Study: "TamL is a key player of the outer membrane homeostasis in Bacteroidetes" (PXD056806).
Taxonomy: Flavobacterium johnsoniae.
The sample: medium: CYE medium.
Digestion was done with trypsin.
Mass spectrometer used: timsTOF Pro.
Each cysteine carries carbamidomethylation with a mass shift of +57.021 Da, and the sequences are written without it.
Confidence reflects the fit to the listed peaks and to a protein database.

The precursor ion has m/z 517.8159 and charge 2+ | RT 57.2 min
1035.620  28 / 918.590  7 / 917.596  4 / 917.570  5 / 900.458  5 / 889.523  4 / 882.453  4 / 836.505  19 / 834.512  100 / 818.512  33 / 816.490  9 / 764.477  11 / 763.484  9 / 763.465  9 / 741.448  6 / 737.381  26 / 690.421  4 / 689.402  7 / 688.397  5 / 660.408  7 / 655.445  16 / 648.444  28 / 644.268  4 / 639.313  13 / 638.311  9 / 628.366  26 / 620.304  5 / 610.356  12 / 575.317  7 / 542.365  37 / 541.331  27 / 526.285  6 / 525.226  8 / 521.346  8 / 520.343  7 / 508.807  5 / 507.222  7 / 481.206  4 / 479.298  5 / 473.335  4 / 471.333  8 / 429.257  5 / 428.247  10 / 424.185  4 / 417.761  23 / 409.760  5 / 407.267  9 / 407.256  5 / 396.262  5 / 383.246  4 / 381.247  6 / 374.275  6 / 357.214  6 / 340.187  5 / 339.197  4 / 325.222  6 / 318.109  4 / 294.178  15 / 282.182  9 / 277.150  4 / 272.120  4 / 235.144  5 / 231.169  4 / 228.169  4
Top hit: SIADKLLFK
How sure: firm, 99%
Elemental formula: C49H83N11O13
Ion assignments:
m/z 277.15: y2-NH3
m/z 294.18: y2
m/z 357.21: internal-DKL
m/z 407.27: y3
m/z 417.76: y7^2
m/z 428.25: internal-IADK
m/z 508.81: parent-H2O^2
m/z 520.34: y4
m/z 610.36: b6-H2O
m/z 628.37: b6
m/z 648.44: y5
m/z 741.45: b7
m/z 763.47: y6
m/z 816.49: y7-H2O
m/z 834.51: y7